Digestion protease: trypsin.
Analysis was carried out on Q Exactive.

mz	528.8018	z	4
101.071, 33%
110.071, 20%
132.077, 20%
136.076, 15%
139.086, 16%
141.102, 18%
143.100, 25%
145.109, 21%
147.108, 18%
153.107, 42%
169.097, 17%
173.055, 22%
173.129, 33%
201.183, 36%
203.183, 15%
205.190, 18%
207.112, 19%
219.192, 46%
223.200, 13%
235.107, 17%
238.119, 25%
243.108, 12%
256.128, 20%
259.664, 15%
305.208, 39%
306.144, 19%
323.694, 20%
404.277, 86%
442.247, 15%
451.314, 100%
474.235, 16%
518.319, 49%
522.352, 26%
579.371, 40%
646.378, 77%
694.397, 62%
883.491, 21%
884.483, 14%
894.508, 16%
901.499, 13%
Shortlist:
1. [iTRAQ8plex]-VNQPASFAVSLN[Deamidated]GAK[iTRAQ8plex] (prob. 0.99)
Modifications: an iTRAQ 8-plex tag on the N-terminus, deamidation on N12 and an iTRAQ 8-plex tag on K15
Monoisotopic mass: 2111.1836 Da
Mass error: -2.6 ppm
Intensity explained: 61%
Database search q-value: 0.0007
Order not fixed by the main ion series: P4-S6, F7-V9, S10-L11
Ion assignments:
101.071, 33% [immonium Q]
110.071, 20% [unassigned]
132.077, 20% [unassigned]
136.076, 15% [unassigned]
139.086, 16% [unassigned]
141.102, 18% [PA-CO internal]
143.100, 25% [unassigned]
145.109, 21% [unassigned]
147.108, 18% [unassigned]
153.107, 42% [unassigned]
169.097, 17% [PA internal]
173.055, 22% [N[Deamidated]G internal]
173.129, 33% [unassigned]
201.183, 36% [unassigned]
203.183, 15% [unassigned]
205.190, 18% [unassigned]
207.112, 19% [SF-CO internal]
219.192, 46% [unassigned]
223.200, 13% [unassigned]
235.107, 17% [SF internal]
238.119, 25% [unassigned]
243.108, 12% [NQ internal]
256.128, 20% [PAS internal]
259.664, 15% [unassigned]
305.208, 39% [whole tag]
306.144, 19% [ASF internal]
323.694, 20% [unassigned]
404.277, 86% [b1]
442.247, 15% [unassigned]
451.314, 100% [y1]
474.235, 16% [unassigned]
518.319, 49% [b2]
522.352, 26% [y2]
579.371, 40% [y3]
646.378, 77% [b3]
694.397, 62% [y4]
883.491, 21% [b6-H2O]
884.483, 14% [unassigned]
894.508, 16% [y6]
901.499, 13% [b6]